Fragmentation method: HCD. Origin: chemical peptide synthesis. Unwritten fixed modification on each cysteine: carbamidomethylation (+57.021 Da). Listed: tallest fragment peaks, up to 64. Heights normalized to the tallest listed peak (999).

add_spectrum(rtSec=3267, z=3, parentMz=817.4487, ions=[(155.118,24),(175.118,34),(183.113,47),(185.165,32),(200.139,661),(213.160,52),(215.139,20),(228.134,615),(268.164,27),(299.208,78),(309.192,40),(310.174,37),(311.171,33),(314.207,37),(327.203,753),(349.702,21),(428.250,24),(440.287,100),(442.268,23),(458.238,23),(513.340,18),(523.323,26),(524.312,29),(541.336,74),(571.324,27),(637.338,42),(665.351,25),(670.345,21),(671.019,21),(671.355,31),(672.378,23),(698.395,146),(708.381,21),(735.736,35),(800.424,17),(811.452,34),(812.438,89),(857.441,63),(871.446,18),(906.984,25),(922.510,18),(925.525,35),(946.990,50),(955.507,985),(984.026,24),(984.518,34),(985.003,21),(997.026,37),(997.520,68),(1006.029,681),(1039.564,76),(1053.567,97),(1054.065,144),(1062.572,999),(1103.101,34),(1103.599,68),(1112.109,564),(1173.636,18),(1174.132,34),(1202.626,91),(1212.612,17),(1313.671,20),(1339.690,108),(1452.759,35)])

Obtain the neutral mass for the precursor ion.
Neutral mass = 3 × (m/z − 1.00728) = 2449.324 Da.

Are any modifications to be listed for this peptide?
No modification to report.

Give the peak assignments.
1062.572 y18++, 955.507 y16++, 327.203 b3, 1006.029 y17++, 200.139 a2, 228.134 b2, 1112.109 y19++, 698.395 y6, 1054.065 y18-NH3++, 1339.690 y11, 440.287 b4, 1053.567 y18-H2O++, 1202.626 y10, 812.438 y7, 299.208 a3, 1039.564 y9, 541.336 b5, 997.520 y17-NH3++, 1103.599 y19-NH3++, 857.441 y14++, 213.160 int. LV, 946.990 y16-NH3++, 309.192 b3-H2O, 997.026 y17-H2O++, 310.174 b3-NH3, 314.207 int. VLT, 1452.759 y12, 925.525 y8, 811.452 parent-H2O+++, 1103.101 b19++, 175.118 y1, 311.171 int. PVN, 185.165 int. LV-CO, 524.312 b5-NH3, 571.324 int. PVNFL, 523.323 b5-H2O, 906.984 y15++, 458.238 int. PVNF, 349.702 y6++, 670.345 y11++, 708.381 int. PVNFLH, 215.139 int. LT, 513.340 a5, 800.424 y13++

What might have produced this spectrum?
NLVLTPVNFLHYNLNPQNLAR
Match confidence: almost certain

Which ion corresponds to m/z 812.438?
That's y7 at m/z 812.438, in other words the last 7 residues (NPQNLAR), charge 1+.

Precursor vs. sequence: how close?
Error in ppm: +0.5 (calculated m/z 817.4483).